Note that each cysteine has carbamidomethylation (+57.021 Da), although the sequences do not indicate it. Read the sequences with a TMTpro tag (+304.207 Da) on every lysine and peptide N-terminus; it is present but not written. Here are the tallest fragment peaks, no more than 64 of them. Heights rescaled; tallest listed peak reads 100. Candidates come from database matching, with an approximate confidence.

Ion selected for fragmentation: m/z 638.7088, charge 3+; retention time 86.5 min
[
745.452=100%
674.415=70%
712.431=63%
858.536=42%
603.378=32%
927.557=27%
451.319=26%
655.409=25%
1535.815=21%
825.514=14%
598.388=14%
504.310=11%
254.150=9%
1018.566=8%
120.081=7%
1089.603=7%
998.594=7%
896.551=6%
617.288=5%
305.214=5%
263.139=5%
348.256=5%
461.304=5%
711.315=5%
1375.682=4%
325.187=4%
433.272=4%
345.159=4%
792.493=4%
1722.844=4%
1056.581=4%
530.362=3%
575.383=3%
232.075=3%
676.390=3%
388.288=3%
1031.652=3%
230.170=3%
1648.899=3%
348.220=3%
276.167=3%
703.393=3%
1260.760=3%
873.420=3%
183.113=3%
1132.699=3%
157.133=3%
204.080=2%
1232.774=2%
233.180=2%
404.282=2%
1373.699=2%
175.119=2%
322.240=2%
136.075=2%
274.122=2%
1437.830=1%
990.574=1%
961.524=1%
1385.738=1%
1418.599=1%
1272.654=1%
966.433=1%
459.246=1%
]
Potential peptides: {"QAVAALCALGGFK": "99%"}
Modifications: only the fixed ones | Bonds covered: 12 of 12 | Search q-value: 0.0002 | Precursor neutral mass: 1913.105 Da | Residues the ladder does not order: none
Fragment matches:
451.319  y1
598.388  y2
655.409  y3
712.431  y4
825.514  y5
896.551  y6
1056.581  y7
433.272  b1
504.310  b2
603.378  b3
674.415  b4
745.452  b5
858.536  b6
1018.566  b7
1089.603  b8
575.383  a3
990.574  a7
204.080  int CA-CO
232.075  int CA
274.122  int LC
345.159  int ALC
120.081  F immonium
305.214  cleaved tag

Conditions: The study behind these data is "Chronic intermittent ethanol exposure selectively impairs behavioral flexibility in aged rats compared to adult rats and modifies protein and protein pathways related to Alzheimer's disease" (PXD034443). This one is from Rattus norvegicus. Sample conditions: material: hippocampus; time: aged (70 weeks old at start); tmt mix: ethanol gavage and water gavage rats; fraction: 23. Enzymatic digestion was performed using trypsin. Spectra from Q Exactive HF.